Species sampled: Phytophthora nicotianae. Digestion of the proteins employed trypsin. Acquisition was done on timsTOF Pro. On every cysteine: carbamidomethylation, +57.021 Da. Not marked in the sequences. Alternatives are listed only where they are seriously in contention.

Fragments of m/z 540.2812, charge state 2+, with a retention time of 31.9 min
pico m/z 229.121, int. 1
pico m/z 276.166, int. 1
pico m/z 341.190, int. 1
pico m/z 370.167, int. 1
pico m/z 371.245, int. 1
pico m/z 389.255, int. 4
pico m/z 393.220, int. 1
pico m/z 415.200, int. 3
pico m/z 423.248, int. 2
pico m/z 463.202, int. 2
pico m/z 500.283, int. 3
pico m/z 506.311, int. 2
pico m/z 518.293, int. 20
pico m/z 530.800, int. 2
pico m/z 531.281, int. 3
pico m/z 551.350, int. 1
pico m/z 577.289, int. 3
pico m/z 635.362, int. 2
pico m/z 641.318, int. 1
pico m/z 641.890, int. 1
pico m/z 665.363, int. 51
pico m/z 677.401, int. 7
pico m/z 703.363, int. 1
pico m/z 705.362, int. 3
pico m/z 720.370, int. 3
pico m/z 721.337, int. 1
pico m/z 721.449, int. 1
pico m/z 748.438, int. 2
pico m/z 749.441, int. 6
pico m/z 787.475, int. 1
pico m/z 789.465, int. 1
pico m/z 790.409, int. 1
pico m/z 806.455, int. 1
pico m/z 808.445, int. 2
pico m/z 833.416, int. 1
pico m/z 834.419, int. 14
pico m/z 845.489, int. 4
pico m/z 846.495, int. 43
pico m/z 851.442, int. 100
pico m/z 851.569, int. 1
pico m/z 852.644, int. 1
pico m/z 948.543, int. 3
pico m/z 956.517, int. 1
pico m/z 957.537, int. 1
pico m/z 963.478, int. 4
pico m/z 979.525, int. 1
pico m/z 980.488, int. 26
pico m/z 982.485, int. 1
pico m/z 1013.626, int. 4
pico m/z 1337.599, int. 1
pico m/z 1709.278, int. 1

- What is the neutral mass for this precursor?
  Subtract 1.00728 from the m/z and multiply the result by 2: 1078.548 Da.

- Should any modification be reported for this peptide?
  No, none.

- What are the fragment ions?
  y2 +TR at 276.166, y3 +L at 389.255, y4 +E at 518.293, y5 +F at 665.363, y6 +W at 851.442, y7 +E at 980.488, b2 +VE at 229.121, b3 +W at 415.200, y3-H2O at 371.245, y4-H2O at 500.283, y6-H2O at 833.416, y6-NH3 at 834.419, precursor-H2O 2+ at 531.281, int. EWF at 463.202

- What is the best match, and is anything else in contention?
  VEWFELTR
Certainty: 0.99

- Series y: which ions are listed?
  y2, y3, y4, y5, y6 and y7.

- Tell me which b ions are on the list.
  b2 and b3.